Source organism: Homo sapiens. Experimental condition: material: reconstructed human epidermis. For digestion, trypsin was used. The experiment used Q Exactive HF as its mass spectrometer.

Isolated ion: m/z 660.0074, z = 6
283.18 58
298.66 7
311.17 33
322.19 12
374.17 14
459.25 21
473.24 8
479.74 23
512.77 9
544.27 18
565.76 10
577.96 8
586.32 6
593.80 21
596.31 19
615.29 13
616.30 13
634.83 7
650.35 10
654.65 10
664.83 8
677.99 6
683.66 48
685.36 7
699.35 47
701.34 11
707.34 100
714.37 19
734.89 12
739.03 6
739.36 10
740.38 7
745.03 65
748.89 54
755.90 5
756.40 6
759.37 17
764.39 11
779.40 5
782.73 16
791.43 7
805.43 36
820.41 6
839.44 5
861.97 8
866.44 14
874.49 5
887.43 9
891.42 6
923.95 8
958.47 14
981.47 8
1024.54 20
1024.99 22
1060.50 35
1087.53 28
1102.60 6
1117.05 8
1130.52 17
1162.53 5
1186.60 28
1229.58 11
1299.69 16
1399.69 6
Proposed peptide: GPGVPFQRGQPFEVLIIASDDGFKAVVGDAQYHHFR, confident
Monoisotopic mass: 3953.9965 Da | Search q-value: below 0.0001 | Organism: Homo sapiens | Measured neutral mass: 3954.001 Da
Interpreted peaks: y2 +FR = 322.19, y3 +H = 459.25, y4 +H = 596.31, y4²⁺ = 298.66, y5 +Y = 759.37, y6 +Q = 887.43, y7²⁺ +A = 479.74, y9 +GD = 1130.52, y9²⁺ = 565.76, y10 +V = 1229.58, y10²⁺ = 615.29, y11²⁺ +V = 664.83, y12 +A = 1399.69, y13²⁺ +K = 764.39, y15²⁺ +GF = 866.44, y15³⁺ = 577.96, y16²⁺ +D = 923.95, y16³⁺ = 616.30, y17²⁺ +D = 981.47, y17³⁺ = 654.65, y18²⁺ +S = 1024.99, y18³⁺ = 683.66, y19²⁺ +A = 1060.50, y19³⁺ = 707.34, y20²⁺ +I = 1117.05, y20³⁺ = 745.03, y21³⁺ +I = 782.73, b4 = 311.17, b10 = 1024.54, b10²⁺ = 512.77, b12²⁺ +PF = 634.83, b13²⁺ +E = 699.35, b14²⁺ +V = 748.89, b15²⁺ +L = 805.43, b16²⁺ +I = 861.97, b14-NH3²⁺ = 740.38, a4 = 283.18, internal PFE = 374.17, internal PFEV = 473.24, internal PFEVL = 586.32, internal PFQRGQ = 714.37